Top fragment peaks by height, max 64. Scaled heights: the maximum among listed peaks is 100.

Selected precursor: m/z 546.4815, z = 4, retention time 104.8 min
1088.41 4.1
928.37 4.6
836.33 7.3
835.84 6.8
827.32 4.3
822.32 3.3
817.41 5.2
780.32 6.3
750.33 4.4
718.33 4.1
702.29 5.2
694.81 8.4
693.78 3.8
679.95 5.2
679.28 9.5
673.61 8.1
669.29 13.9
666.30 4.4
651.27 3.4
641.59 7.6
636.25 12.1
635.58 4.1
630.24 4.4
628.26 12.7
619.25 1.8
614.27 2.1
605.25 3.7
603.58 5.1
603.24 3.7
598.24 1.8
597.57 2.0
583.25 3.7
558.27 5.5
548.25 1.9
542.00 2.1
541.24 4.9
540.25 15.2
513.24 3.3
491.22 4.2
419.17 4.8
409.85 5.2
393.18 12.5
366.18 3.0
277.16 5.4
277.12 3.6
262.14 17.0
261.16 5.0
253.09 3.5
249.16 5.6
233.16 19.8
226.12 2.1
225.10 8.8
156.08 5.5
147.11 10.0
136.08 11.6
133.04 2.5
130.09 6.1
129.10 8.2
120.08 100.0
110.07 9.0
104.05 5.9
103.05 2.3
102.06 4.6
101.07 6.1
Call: FLN[Deamidated]HSTEHQC[Carbamidomethyl]MQEFMDK 80% / FLNHSTEHQ[Deamidated]C[Carbamidomethyl]MQEFMDK 15%
Protein match: Histamine N-methyltransferase (HNMT, P50135) | Position in protein: 22-38 | Organism: Homo sapiens
Identified fragments, assuming the first:
120.08 imm. F
233.16 a2
262.14 y2
540.25 y4
669.29 y5
628.26 b10^2
393.18 y3
147.11 y1
679.28 y16^3
110.07 imm. H
225.10 int(HS)
129.10 y1-H2O
641.59 y15^3
835.84 y13^2
780.32 y6-NH3
101.07 imm. Q
130.09 y1-NH3
104.05 imm. M
603.58 y14^3 M+1
261.16 b2
419.17 b10^3
928.37 y7
102.06 imm. E
827.32 y13-NH3^2
1088.41 y8
693.78 b11^2
603.24 y14^3
583.25 b5-NH3
277.12 int(EF)
253.09 int(N[Deamidated]H)
651.27 y5-H2O
822.32 b13^2
513.24 b4
133.04 imm. C(cam)
597.57 b14^3
548.25 b9^2
619.25 b10-H2O^2

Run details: The sample derives from Homo sapiens. The protein sample was treated with trypsin for digestion. Fragmentation = HCD.